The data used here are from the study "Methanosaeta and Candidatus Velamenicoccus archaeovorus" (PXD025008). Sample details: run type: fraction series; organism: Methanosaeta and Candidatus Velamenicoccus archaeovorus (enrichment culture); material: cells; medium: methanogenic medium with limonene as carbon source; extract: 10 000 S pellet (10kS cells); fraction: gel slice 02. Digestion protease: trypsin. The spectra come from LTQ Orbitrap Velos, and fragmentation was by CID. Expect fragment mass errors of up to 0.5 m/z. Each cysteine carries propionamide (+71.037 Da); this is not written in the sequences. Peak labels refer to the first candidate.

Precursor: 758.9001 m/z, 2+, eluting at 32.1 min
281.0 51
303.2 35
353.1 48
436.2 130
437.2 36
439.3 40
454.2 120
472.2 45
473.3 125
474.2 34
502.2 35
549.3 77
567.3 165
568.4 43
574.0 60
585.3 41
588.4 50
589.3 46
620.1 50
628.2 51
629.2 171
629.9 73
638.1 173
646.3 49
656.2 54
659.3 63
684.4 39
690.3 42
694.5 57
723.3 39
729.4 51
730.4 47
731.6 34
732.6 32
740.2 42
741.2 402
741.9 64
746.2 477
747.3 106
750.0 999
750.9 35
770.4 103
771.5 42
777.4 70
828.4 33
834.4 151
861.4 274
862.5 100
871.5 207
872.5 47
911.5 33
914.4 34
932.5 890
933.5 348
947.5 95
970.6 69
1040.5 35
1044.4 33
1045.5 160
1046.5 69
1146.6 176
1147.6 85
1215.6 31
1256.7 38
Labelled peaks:
mz,ion
303.2,y2
473.3,y4
588.4,y5
659.3,y6
746.2,y7
861.4,y8
932.5,y9
1045.5,y10
1146.6,y11
638.1,y12++
694.5,y13++
472.2,b4
585.3,b5
1044.4,b10
729.4,y7-NH3
914.4,y9-H2O
1256.7,y12-H2O
353.1,b3-H2O
454.2,b4-H2O
567.3,b5-H2O
911.5,b9-H2O
750.0,precursor-H2O++
474.2,y4 isotope
747.3,y7 isotope
862.5,y8 isotope
933.5,y9 isotope
1046.5,y10 isotope
1147.6,y11 isotope
First choice: ELQTIADSADAVKR, firm, 99%
PTMs: none
Chemical formula: C63H109N19O24
Precursor mass error: -2.4 ppm
Measured neutral mass: 1515.786 Da
Order not shown by the fragments: A11-V12, K13-R14